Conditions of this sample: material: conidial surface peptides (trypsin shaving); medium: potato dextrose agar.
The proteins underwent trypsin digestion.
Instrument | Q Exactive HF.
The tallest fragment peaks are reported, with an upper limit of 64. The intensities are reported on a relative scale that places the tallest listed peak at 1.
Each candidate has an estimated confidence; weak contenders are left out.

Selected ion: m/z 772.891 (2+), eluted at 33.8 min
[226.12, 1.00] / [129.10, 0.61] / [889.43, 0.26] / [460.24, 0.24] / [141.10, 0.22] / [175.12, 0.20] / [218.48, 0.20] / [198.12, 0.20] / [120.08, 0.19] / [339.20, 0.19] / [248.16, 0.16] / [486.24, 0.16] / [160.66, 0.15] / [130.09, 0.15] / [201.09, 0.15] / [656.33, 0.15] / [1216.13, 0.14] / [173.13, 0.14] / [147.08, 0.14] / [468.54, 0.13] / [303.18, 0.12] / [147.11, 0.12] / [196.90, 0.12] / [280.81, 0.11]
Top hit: PQLM[Oxidation]AVTDNVNQAK
Assignment confidence: fairly high, 90%
Formula: C64H109N19O23S
Monoisotopic mass: 1543.7664 Da
Bonds covered: 6 of 13
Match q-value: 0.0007
Observed mass: 1543.767 Da
Termini: one end was not made by the enzyme
Identified fragments:
  129.10 y1-H2O
  130.09 y1-NH3
  147.11 y1
  198.12 a2
  226.12 b2
  339.20 b3
  460.24 y4
  486.24 b4
  656.33 b6
  889.43 y8